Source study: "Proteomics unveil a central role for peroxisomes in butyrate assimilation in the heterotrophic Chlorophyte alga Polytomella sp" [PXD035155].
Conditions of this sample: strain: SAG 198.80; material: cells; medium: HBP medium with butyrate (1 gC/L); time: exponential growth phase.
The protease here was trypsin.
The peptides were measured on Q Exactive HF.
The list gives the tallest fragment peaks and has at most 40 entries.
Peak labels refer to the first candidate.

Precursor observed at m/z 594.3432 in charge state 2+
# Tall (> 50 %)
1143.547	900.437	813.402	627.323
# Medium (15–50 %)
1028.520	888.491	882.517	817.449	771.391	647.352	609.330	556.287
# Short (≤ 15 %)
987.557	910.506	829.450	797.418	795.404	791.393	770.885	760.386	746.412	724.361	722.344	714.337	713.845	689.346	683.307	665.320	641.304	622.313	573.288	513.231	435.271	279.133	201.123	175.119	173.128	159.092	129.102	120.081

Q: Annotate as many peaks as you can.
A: y1+ +R at 175.119; y3+ +FL at 435.271; y5+ +PD at 647.352; y6+ +V at 746.412; y7+ +A at 817.449; y8+ +A at 888.491; y9+ +V at 987.557; b2+ +VT at 201.123; a2+ at 173.128; Imm-F at 120.081

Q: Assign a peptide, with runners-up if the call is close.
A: VTVAAVPDFLR
ID confidence: high